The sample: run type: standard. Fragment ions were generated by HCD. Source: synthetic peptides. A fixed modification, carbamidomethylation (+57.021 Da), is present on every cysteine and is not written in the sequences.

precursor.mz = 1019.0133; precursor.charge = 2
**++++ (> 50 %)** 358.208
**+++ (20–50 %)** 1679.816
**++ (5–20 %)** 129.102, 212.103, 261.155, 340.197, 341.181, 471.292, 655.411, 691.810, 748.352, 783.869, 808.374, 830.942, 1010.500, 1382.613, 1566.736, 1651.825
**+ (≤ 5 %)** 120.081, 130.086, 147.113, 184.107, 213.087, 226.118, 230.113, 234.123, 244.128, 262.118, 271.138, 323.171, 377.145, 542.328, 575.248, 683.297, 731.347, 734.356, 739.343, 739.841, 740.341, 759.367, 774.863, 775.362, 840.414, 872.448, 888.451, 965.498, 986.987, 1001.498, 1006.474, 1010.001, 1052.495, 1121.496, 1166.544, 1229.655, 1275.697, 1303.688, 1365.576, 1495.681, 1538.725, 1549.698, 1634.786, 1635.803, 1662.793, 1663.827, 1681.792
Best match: NFDFQRPFNTDLALPNK
Estimated probability: 0.99
Mods: none | Molecular formula: C93H137N25O27 | Theoretical neutral mass: 2036.0116 Da | Explained intensity: 90%
Annotation:
imm. F: 120.081
y(1)-H2O: 129.102
y(1)-NH3: 130.086
y(1): 147.113
internal-PN-CO: 184.107
internal-PN: 212.103
a(2): 234.123
y(2)-NH3: 244.128
y(2): 261.155
b(2): 262.118
y(3)-H2O: 340.197
y(3)-NH3: 341.181
y(3): 358.208
b(3): 377.145
y(4): 471.292
y(5): 542.328
internal-PFNTD: 575.248
y(6): 655.411
b(11)-NH3++: 683.297
b(11)++: 691.810
b(12)-H2O++: 739.343
b(12)-NH3++: 739.841
b(12)-NH3++ M+1: 740.341
b(12)++: 748.352
b(13)-H2O++: 774.863
b(13)-NH3++: 775.362
b(13)++: 783.869
b(6): 808.374
y(14)++: 830.942
b(14)++: 840.414
y(15)++: 888.451
precursor-H2O++: 1010.001
precursor-NH3++: 1010.500
b(8): 1052.495
b(9): 1166.544
y(11): 1229.655
b(11)-NH3: 1365.576
b(11): 1382.613
b(13)-NH3: 1549.698
b(13): 1566.736
a(14): 1651.825
b(14)-NH3: 1662.793
b(14): 1679.816